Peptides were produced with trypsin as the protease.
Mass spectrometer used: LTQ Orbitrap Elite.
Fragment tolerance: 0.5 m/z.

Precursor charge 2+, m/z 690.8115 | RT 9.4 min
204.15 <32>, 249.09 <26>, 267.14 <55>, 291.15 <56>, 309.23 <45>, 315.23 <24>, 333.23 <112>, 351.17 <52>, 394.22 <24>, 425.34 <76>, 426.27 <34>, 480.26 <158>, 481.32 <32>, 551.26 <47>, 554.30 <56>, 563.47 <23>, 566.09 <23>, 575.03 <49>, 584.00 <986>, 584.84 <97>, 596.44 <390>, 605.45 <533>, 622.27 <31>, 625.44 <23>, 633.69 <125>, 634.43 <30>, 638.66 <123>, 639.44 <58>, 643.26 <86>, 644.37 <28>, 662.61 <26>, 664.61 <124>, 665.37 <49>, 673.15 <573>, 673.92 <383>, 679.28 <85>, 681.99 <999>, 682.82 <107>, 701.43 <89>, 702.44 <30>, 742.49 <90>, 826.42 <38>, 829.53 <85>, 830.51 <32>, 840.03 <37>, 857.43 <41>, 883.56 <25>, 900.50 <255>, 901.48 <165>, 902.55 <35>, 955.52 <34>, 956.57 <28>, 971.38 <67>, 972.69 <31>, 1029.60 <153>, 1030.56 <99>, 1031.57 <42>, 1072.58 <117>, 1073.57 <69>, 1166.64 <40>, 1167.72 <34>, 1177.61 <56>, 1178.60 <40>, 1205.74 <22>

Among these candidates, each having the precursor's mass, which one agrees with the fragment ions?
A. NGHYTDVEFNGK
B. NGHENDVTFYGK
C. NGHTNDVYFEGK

C, sequence NGHTNDVYFEGK. Per candidate, the matched b and y ions number 7 for A, 7 for B and 14 for C.

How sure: firm, 99%
Fragment matches:
681.99: parent-H2O^2
605.45: y10^2
596.44: y10-H2O^2
901.48: b8
480.26: y4
1072.58: y9
333.23: y3
742.49: y6
643.26: y5
1073.57: y9+i
291.15: b3-H2O
1177.61: b10
309.23: b3
857.43: y7
1178.60: b10+i
902.55: b8+i
204.15: y2
481.32: y4+i
622.27: b6-NH3
644.37: y5+i
883.56: b8-H2O
315.23: y3-H2O